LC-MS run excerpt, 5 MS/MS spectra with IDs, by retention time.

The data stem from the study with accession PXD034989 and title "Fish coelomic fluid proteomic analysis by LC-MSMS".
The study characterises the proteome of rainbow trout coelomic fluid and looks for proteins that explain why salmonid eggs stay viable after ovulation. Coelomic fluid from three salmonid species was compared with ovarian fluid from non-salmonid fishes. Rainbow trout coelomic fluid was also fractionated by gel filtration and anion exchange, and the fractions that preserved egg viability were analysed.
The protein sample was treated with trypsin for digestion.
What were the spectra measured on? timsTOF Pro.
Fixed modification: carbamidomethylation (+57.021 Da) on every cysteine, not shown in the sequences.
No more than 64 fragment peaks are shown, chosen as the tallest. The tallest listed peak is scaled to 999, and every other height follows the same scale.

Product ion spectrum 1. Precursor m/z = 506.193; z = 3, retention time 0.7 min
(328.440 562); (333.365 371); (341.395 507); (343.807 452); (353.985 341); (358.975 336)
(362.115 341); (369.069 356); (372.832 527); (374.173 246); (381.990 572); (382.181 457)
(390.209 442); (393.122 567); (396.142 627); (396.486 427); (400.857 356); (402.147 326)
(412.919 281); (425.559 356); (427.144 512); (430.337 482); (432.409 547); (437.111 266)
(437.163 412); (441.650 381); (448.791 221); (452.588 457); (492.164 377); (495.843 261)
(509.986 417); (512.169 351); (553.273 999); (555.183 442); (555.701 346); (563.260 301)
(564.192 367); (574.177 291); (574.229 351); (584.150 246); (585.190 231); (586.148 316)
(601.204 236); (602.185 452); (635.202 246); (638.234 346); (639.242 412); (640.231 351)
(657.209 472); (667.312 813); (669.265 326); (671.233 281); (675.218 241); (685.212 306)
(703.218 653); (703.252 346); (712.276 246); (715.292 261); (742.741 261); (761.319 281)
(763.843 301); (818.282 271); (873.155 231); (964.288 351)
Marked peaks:
390.209 y4
427.144 b3
553.273 y5
555.183 b8-H2O++
564.192 b8++
574.177 b4
584.150 CM(ox)EM(ox) internal
667.312 y6
675.218 a5
685.212 b5-H2O
703.218 b5
964.288 b7
Hits:
1. EHCM(ox)EM(ox)NYGASR, 99%

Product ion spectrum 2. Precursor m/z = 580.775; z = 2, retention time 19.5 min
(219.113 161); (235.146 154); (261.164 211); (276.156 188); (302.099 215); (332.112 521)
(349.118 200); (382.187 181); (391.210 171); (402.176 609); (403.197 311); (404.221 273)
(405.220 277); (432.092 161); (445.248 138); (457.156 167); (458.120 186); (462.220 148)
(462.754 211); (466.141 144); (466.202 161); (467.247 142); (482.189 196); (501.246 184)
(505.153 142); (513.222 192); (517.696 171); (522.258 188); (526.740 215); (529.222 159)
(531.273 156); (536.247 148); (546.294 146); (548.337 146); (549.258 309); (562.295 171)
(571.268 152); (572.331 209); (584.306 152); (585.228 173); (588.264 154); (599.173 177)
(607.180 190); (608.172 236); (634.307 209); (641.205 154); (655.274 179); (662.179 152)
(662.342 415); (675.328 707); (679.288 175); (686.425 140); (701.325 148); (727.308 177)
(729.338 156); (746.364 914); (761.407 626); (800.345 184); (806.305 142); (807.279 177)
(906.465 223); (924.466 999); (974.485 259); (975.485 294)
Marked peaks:
276.156 y2
302.099 b3
404.221 y3
546.294 y5
675.328 y6
729.338 y7-NH3
746.364 y7
974.485 y9
975.485 y9 13C
Hits:
1. GEDLAEAAQEK, 99%

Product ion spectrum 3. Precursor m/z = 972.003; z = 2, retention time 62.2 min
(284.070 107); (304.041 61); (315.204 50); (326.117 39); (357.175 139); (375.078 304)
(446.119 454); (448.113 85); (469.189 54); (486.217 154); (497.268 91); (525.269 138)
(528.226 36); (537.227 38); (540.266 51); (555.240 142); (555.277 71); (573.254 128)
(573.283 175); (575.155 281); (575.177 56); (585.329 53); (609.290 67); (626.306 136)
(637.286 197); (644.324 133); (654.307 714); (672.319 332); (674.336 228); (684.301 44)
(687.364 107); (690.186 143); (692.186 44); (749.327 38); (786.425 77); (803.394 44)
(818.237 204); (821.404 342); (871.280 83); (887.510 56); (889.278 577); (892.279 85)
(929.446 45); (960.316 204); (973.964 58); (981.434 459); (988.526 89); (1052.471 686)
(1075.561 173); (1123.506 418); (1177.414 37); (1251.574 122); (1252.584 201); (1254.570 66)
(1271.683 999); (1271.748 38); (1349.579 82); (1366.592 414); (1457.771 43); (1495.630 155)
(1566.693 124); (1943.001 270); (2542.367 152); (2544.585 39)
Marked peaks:
357.175 b3
469.189 b4-NH3
486.217 b4
555.240 b5-H2O
573.254 b5
644.324 a6
654.307 b6-H2O
672.319 b6
687.364 y6
786.425 y7
988.526 y9
1075.561 y10
1271.683 y12
1457.771 y14
Hits:
1. ENLESVPVSTTVTQDVPK, 90%

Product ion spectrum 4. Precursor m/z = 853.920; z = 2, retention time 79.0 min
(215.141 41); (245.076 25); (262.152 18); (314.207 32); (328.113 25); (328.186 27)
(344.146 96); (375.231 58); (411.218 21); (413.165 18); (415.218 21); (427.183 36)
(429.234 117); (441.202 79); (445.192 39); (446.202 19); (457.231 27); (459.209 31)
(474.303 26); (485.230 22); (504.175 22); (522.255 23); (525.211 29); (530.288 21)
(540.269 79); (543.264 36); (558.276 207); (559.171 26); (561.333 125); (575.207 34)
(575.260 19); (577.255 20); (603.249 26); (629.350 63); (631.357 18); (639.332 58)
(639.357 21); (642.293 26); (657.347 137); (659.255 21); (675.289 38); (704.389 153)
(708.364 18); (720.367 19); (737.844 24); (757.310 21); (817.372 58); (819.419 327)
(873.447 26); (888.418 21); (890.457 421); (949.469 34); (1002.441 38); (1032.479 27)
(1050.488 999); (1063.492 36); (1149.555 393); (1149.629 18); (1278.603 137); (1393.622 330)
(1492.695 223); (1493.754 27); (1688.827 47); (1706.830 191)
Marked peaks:
457.231 b4
530.288 a5
540.269 b5-H2O
558.276 b5
639.332 b6-H2O
657.347 b6
704.389 y5
817.372 b7
819.419 y6
888.418 b8
890.457 y7
1032.479 y8-H2O
1050.488 y8
1149.555 y9
1706.830 parent
Hits:
1. GGWRTVCADNWRTK, 90%

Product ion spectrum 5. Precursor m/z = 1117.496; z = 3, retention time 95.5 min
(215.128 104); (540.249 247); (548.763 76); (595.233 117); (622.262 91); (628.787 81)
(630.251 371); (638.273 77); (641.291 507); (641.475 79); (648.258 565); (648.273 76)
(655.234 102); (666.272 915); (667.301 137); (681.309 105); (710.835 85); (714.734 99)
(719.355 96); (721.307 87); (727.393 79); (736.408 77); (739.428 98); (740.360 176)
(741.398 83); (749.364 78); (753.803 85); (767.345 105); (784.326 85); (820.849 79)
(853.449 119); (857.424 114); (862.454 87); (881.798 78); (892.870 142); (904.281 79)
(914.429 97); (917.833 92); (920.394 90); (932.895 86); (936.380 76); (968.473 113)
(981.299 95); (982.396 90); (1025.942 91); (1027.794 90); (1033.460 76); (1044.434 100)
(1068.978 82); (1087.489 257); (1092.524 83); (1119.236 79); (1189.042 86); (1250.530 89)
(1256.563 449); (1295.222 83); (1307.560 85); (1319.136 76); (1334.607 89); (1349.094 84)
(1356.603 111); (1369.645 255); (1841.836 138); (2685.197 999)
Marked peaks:
540.249 y4
548.763 y9++
595.233 b6
628.787 y10++
638.273 a7
641.291 y5
648.258 b7-H2O
666.272 b7
681.309 PPDIEE internal
740.360 y6
749.364 y12++
853.449 y7
968.473 y8
1256.563 y10
1334.607 y22-NH3++
1369.645 y11
1841.836 y15
2685.197 y22
Hits:
1. GYGESTAPPDIEEYSQEQICQDLVTFMDK, 90%